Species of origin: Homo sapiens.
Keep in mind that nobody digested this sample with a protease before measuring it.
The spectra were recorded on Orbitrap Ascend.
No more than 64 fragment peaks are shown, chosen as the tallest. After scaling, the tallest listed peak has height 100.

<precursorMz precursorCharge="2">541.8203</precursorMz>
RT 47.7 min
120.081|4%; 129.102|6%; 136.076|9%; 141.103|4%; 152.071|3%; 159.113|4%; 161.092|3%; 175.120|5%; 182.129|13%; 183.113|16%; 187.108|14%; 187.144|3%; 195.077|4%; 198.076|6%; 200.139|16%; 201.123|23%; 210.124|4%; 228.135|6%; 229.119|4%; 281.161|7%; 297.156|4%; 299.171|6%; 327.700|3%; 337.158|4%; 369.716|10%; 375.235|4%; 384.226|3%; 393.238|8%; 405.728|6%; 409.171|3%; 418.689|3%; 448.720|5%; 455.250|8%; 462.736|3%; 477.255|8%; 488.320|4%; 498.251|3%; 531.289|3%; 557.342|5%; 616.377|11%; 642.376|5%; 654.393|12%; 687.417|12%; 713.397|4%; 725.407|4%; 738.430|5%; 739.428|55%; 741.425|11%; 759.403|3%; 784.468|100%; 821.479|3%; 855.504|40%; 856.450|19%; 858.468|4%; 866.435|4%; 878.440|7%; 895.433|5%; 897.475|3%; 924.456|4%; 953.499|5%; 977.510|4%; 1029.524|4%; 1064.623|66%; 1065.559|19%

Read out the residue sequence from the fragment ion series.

The precursor has m/z 541.8203 and charge 2+, which gives a neutral mass of 1081.626 Da.

y-ion series, C-terminus onward, starting at 19.018 (water plus a proton):
y1 175.120: +156.102 = R
y3 375.235: +200.115 = a gap that could be L/I + S, or T + V
y4 488.320: +113.085 = L/I
y5 616.377: +128.057 = Q
y6 687.417: +71.040 = A
y7 784.468: +97.051 = P
y8 855.504: +71.036 = A
Last y ion to whole peptide (MH+): 227.13 = a gap that could be A + R, or L/I + N, or Q + V

b ladder (N-terminus first), start = proton (1.007):
b2 228.135: +227.128 = a gap that could be A + R, or L/I + N, or Q + V
b3 299.171: +71.036 = A

That gives <227.128>APAQL<200.115>R; these steps do not settle the rest. L stands for leucine or isoleucine, which have the same mass.

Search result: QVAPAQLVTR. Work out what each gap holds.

- QV: calculated 227.127, observed 227.128
- VT: calculated 200.116, observed 200.115
Total: 1081.624 Da calculated, 1081.626 Da from the precursor.

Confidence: 0.99
Fragment assignments: 175.120 y1 | 375.235 y3 | 488.320 y4 | 616.377 y5 | 687.417 y6 | 784.468 y7 | 855.504 y8 | 228.135 b2 | 299.171 b3 | 384.226 y7-NH3 2+ | 210.124 b2-H2O | 281.161 b3-H2O | 200.139 a2 | 297.156 internal PAQ